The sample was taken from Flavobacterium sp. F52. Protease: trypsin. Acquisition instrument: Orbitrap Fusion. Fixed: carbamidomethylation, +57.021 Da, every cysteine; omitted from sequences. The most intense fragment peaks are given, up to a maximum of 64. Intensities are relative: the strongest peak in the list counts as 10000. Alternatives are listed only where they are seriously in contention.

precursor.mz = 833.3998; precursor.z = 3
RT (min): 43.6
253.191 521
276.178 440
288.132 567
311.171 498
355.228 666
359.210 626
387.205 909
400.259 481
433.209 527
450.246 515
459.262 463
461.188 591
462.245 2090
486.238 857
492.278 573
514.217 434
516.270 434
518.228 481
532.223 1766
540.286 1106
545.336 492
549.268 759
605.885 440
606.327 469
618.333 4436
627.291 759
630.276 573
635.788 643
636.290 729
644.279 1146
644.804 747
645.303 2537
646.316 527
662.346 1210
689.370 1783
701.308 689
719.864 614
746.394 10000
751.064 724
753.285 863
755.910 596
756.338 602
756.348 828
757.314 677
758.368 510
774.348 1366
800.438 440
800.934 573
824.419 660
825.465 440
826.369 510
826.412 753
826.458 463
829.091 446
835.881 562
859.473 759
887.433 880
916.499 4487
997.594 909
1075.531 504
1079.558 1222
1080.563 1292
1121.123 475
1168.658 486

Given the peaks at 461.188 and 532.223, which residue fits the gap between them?
The two peaks differ by 71.035; this matches alanine (A), residue mass 71.037.

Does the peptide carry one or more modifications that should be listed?
No, none.

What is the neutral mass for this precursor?
2497.178 Da. Working: subtract the proton mass 1.00728 from the m/z, then multiply by 3.

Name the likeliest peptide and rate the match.
TTEEAIEIANDTMYGLGAGVWTR 99%

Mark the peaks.
WT internal (288.132), b(4) (461.188), y(3) (462.245), b(5)-H2O (514.217), b(5) (532.223), y(10)++ (540.286), y(5) (618.333), b(6)-H2O (627.291), b(6) (645.303), y(6) (689.370), y(7) (746.394), b(7)-H2O (756.338), b(7) (774.348), y(8) (859.473), b(8) (887.433), y(9) (916.499), y(10) (1079.558), y(10) isotope (1080.563)

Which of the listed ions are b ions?
b4, b5, b6, b7 and b8.

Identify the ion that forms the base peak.
The peak at m/z 746.394 belongs to y(7), i.e. the last 7 residues (GAGVWTR), charge 1+.